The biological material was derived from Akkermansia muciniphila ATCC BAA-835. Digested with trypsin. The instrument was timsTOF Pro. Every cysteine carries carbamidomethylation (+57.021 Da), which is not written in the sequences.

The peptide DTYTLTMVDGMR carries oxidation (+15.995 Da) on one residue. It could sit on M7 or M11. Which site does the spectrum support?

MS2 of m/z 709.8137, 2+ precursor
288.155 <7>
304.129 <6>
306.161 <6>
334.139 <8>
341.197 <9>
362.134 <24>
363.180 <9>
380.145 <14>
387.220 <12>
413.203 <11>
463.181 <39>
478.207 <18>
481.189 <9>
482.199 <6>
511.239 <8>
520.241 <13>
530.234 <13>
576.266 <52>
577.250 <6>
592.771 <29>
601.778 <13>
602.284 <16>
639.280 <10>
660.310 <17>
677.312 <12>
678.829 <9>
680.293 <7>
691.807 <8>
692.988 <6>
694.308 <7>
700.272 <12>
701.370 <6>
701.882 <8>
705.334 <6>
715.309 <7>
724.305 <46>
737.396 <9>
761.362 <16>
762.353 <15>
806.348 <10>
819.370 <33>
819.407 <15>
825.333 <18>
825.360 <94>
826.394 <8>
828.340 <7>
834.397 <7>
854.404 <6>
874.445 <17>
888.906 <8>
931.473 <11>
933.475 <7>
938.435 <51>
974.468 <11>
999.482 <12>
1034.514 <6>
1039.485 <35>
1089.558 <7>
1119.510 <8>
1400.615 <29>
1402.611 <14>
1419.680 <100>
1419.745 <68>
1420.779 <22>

Assigned site M7: DTYTLTM[+15.9949]VDGMR. Modification at M7 explains y2 at 306.161, y3 at 363.180 and y4 at 478.207; modification at M11 does not.

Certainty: 0.99
Peak assignments: y2 (306.161) | b3-18 (362.134) | y3 (363.180) | b3 (380.145) | b4-18 (463.181) | y4 (478.207) | b4 (481.189) | y9-18^2+ (511.239) | y9^2+ (520.241) | b5-18 (576.266) | y10-18^2+ (592.771) | y10^2+ (601.778) | y10^2+ 13C (602.284) | y6-64 (660.310) | b6-18 (677.312) | y6 (724.305) | y7-64 (761.362) | y7 (825.360) | y8-64 (874.445) | y8 (938.435) | y9 (1039.485)